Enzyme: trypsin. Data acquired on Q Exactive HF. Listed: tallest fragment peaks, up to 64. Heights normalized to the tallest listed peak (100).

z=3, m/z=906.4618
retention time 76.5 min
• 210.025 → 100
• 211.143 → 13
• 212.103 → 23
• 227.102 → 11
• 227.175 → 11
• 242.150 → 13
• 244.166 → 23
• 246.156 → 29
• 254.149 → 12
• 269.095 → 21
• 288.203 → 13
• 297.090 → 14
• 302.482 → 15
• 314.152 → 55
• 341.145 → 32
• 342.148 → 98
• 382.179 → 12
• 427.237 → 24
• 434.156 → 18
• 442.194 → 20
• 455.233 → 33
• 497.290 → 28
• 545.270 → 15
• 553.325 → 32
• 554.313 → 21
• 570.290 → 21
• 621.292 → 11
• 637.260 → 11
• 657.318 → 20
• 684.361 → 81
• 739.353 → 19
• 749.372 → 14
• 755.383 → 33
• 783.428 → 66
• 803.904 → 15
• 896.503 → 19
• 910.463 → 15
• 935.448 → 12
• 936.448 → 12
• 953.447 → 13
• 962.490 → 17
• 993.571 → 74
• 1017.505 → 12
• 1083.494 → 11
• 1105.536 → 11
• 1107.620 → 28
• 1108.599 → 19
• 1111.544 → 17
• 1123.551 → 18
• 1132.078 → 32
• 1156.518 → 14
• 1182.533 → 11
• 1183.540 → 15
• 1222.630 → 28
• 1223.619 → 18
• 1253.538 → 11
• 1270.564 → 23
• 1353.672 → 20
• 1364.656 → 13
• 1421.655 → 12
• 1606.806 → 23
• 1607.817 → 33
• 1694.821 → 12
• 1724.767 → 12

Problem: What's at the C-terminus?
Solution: Arginine (R).

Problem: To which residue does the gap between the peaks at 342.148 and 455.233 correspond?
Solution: The gap is 113.085, which matches leucine or isoleucine (L/I), residue mass 113.084.

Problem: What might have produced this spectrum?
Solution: C[Nethylmaleimide]IIPNETKSPGVMDNPLVMHQLR
Match probability: 99%

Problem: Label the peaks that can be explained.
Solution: [(211.14, "int. IP"), (212.10, "int. PN"), (227.18, "int. II"), (242.15, "int. QL"), (254.15, "int. PGV"), (288.20, "y2"), (314.15, "a2"), (341.15, "int. PNE"), (342.15, "b2"), (427.24, "a3"), (442.19, "int. PNET"), (455.23, "b3"), (497.29, "y8++"), (553.33, "y4"), (554.31, "y9++"), (570.29, "int. PNETK"), (657.32, "int. PNETKS"), (684.36, "y5"), (739.35, "b13-H2O++"), (755.38, "y13++"), (783.43, "y6"), (803.90, "y14++"), (896.50, "y7"), (993.57, "y8"), (1017.51, "b18++"), (1107.62, "y9"), (1111.54, "b9"), (1123.55, "y20-NH3++"), (1132.08, "y20++"), (1222.63, "y10"), (1353.67, "y11"), (1606.81, "y14"), (1607.82, "y14 13C"), (1724.77, "b15")]